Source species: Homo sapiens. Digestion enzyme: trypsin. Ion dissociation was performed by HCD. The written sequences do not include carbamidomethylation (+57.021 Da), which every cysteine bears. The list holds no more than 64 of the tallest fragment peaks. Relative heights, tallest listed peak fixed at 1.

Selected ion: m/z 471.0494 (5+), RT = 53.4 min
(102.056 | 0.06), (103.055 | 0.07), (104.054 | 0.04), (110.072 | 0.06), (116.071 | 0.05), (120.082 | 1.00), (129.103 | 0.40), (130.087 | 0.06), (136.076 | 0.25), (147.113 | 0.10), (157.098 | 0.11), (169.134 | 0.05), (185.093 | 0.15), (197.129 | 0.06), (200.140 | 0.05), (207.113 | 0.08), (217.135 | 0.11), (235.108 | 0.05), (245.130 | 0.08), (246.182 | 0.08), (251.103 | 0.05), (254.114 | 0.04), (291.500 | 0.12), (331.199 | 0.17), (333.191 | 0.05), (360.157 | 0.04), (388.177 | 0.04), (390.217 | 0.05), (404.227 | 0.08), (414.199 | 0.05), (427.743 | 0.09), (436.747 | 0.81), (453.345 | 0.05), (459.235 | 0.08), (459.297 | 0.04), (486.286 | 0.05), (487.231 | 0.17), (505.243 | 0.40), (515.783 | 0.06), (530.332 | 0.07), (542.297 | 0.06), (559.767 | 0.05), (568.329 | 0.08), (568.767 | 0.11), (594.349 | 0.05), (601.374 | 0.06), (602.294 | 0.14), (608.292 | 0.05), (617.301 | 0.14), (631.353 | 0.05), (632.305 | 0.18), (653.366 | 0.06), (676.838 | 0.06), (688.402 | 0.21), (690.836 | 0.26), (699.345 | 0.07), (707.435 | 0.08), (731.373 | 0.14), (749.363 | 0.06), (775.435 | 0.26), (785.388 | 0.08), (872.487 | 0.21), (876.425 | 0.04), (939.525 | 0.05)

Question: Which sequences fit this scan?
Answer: KGFGDPFSGKDPFVPSSAAKPSK
Est. probability: 0.99

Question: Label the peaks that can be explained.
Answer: 120.082 imm(F), 129.103 y1-H2O, 130.087 y1-NH3, 147.113 y1, 157.098 y3-H2O²⁺, 169.134 internal-VP-CO, 185.093 internal-PS, 197.129 internal-VP, 200.140 internal-AK, 207.113 internal-FS-CO, 217.135 internal-PF-CO, 235.108 internal-FS, 245.130 internal-PF, 291.500 y9³⁺, 331.199 y3, 333.191 b3, 360.157 internal-DPF, 390.217 b4, 414.199 internal-PSSAA, 427.743 y9-H2O²⁺, 436.747 y9²⁺, 459.297 y4, 486.286 y10²⁺, 487.231 b5-H2O, 505.243 b5, 530.332 y5, 542.297 internal-PSSAAK, 559.767 b11-H2O²⁺, 601.374 y6, 602.294 b6, 608.292 b12-H2O²⁺, 617.301 b12²⁺, 632.305 internal-PFSGKD, 688.402 y7, 690.836 b13²⁺, 749.363 b7, 775.435 y8, 872.487 y9

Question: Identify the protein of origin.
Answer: Epidermal growth factor receptor substrate 15-like 1 (EPS15L1, Q9UBC2), residues 829 to 851.

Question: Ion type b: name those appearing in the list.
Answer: b3, b4, b5, b6, b7, b12 and b13.

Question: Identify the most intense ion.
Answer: Peak at m/z 120.082, assigned imm(F): the immonium ion of phenylalanine.

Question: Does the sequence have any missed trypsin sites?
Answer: 2, namely after K1 and K10.